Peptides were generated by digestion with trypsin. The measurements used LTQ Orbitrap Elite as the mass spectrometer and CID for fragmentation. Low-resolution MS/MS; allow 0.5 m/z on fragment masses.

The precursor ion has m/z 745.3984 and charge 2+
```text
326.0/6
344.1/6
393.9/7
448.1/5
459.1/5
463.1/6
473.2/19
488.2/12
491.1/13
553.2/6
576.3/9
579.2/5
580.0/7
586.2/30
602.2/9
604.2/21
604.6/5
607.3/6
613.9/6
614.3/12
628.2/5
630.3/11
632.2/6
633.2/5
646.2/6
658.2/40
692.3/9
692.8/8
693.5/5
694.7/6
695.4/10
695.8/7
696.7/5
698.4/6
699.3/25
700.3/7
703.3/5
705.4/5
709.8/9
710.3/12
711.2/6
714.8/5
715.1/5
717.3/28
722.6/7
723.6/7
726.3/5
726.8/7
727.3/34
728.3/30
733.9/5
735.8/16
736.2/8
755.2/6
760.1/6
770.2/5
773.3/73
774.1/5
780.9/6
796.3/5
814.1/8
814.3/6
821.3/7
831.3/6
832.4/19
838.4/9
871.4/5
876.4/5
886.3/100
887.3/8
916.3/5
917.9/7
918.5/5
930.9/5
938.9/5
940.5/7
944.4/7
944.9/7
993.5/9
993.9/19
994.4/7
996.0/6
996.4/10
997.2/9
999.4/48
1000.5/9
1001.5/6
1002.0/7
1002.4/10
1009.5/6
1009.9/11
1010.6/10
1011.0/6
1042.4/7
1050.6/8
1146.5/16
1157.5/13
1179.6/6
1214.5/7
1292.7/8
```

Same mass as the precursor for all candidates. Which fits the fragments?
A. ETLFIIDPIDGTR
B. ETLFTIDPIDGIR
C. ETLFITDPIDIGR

A

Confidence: secure, 99%
What each peak is:
  448.1 y4
  658.2 y6
  773.3 y7
  886.3 y8
  999.4 y9
  1146.5 y10
  630.3 y11^2
  344.1 b3
  491.1 b4
  604.2 b5
  717.3 b6
  832.4 b7
  1157.5 b10
  1214.5 b11
  755.2 y7-H2O
  473.2 b4-H2O
  586.2 b5-H2O
  699.3 b6-H2O
  814.3 b7-H2O
  463.1 a4
  576.3 a5
  700.3 b6-H2O iso1
  887.3 y8 iso1
  1000.5 y9 iso1